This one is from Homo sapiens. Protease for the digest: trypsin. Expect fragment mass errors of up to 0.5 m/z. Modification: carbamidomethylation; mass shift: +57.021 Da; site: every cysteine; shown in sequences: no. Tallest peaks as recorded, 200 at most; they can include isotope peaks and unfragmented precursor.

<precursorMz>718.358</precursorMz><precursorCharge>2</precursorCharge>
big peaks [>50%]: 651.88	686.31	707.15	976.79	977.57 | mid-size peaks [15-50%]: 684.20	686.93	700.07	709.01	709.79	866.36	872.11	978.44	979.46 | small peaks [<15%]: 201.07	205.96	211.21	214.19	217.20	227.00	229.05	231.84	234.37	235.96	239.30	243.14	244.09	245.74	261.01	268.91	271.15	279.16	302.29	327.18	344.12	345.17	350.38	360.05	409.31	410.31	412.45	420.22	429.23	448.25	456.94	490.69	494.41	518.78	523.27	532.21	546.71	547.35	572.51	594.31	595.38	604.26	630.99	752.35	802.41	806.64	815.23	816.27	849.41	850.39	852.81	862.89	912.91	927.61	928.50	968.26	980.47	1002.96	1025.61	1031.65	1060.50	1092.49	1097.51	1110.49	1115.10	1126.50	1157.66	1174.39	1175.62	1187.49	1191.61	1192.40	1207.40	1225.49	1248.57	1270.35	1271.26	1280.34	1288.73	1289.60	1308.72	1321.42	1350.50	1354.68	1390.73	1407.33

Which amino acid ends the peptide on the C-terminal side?
Lysine [K].

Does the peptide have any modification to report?
Yes, oxidation on M11.

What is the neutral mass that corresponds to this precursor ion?
First m/z − 1.00728, then × 2: 1434.701 Da.

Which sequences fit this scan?
1. DIDILNSAGKM(+15.99)DK, very high

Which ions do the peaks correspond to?
651.88 (y12-H2O^2+); 684.20 (b6); 709.01 (precursor-H2O^2+); 866.36 (y8); 849.41 (y8-NH3); 546.71 (y10^2+); 752.35 (y7); 604.26 (y11^2+); 1207.40 (y11); 1289.60 (b12); 344.12 (b3); 594.31 (y5); 429.23 (a4); 1174.39 (b11)

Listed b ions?
b3, b6, b11 and b12.